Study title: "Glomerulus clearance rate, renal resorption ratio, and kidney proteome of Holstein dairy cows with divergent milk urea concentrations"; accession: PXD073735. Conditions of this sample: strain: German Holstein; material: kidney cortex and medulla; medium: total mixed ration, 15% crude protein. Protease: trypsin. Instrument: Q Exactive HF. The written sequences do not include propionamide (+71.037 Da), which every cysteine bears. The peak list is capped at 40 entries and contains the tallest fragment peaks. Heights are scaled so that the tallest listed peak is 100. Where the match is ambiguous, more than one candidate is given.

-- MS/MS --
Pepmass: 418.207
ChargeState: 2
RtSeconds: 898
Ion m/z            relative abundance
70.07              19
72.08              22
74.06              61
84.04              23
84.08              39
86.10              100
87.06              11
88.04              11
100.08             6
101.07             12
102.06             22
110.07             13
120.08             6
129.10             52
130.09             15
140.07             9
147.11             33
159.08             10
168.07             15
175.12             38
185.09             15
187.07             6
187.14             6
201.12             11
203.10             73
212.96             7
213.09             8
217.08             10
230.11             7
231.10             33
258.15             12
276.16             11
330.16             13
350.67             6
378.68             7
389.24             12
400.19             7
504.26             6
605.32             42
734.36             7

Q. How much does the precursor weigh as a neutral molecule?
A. The expression (m/z − 1.00728) × 2 evaluates to 834.399 Da.

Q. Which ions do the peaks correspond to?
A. 147.11 = y1 +K; 276.16 = y2 +E; 389.24 = y3 +L; 504.26 = y4 +D; 605.32 = y5 +T; 734.36 = y6 +E; 231.10 = b2 +TE; 129.10 = y1-H2O; 130.09 = y1-NH3; 258.15 = y2-H2O; 213.09 = b2-H2O; 74.06 = a1; 203.10 = a2; 217.08 = TD internal; 330.16 = TDL internal; 84.04 = immonium E-H2O; 84.08 = immonium K-NH3; 86.10 = immonium L/I; 88.04 = immonium D; 102.06 = immonium E

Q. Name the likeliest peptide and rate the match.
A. TETDLEK, secure

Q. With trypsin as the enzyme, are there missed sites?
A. There are none.

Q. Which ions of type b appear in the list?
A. b2.

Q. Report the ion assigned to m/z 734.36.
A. The signal at m/z 734.36 corresponds to y6, namely the last 6 residues (ETDLEK), charge 1+.

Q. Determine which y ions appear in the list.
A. y1, y2, y3, y4, y5 and y6.